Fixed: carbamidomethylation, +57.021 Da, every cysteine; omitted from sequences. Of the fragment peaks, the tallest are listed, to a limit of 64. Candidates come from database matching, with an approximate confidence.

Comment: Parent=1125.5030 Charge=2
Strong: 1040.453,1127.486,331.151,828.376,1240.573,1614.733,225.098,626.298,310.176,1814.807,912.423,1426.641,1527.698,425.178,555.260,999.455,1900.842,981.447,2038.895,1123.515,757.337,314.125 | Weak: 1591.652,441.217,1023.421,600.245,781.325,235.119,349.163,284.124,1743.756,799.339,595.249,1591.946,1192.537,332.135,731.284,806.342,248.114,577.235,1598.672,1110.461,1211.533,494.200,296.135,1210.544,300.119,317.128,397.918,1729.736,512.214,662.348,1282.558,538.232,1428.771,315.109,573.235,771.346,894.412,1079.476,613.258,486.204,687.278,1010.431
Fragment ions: y2 +YK at 310.176; y3 +M at 441.217; y4 +N at 555.260; y5 +A at 626.298; y6 +M at 757.337; y7 +A at 828.376; y9 +PD at 1040.453; y10 +S at 1127.486; y11 +L at 1240.573; y12 +W at 1426.641; y13 +T at 1527.698; y14 +S at 1614.733; y15 +E at 1743.756; y16 +A at 1814.807; y18 +HS at 2038.895; b3 +NPH at 349.163; b9 at 1010.431; b10 +L at 1123.515; b11 +S at 1210.544; y4-NH3 at 538.232; y9-NH3 at 1023.421; y10-NH3 at 1110.461; b3-H2O at 331.151; b3-NH3 at 332.135; b8-H2O at 806.342; b11-H2O at 1192.537; int HS at 225.098; int PH at 235.119; int PDA at 284.124; int HSA at 296.135; int SPD at 300.119; int MAN at 317.128; int HSAE at 425.178; int PDAMA at 486.204; int PDAMAN at 600.245
Candidate peptides:
#1 NPHSAESTWLSPDAMANMYK | 99%
Formula: C97H144N26O32S2 | Calculated monoisotopic mass: 2248.9881 Da | Precursor mass error: +1.5 ppm | Bond coverage: 16 of 19 | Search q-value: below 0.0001 | Neutral mass: 2248.991 Da | Order not shown by the fragments: N1-P2, P12-D13, Y19-K20

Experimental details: Sampled organism(s): Schistosoma mansoni. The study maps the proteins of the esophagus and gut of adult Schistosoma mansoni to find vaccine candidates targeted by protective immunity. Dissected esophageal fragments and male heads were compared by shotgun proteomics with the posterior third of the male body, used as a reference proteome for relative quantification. Sample details: material: esophageal fragment; time: adult, 45 days after mouse infection. Proteolytic enzyme: trypsin.